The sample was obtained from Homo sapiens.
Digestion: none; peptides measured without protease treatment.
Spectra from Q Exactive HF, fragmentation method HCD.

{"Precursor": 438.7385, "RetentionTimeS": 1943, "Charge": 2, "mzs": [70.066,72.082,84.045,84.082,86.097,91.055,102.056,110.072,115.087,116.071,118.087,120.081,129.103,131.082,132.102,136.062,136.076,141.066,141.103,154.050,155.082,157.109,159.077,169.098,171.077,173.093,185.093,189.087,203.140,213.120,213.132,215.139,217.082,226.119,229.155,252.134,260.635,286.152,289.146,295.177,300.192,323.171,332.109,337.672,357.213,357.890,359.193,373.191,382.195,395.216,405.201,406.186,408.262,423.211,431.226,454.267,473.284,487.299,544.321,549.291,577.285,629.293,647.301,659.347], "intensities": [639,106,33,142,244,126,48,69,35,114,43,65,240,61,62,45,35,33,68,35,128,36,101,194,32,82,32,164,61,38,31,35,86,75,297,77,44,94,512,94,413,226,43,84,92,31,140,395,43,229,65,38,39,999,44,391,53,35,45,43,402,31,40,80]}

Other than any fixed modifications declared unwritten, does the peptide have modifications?
Nope.

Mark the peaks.
423.211 b3 | 70.066 P immonium | 289.146 b5++ | 300.192 y3 | 577.285 b5 | 373.191 b7++ | 454.267 y5 | 86.097 L/I immonium | 395.216 a3 | 323.171 internal PGPA | 169.098 internal PA | 155.082 internal PG | 286.152 b2 | 357.213 y4 | 337.672 b6++ | 252.134 internal PGP | 226.119 internal GPA | 110.072 H immonium | 141.103 internal PA-CO | 405.201 b3-H2O | 132.102 y1 | 203.140 y2 | 102.056 E immonium | 260.635 b4++ | 549.291 a5 | 406.186 b3-NH3 | 84.045 E-H2O immonium

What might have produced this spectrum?
REHPGPAL
Confidence in the match: very high
Likely interfering peptide: SEDAGGARL (2+, m/z 438.22): 217.082 b2 | 332.109 b3 | 473.284 y5 | 544.321 y6 | 659.347 y7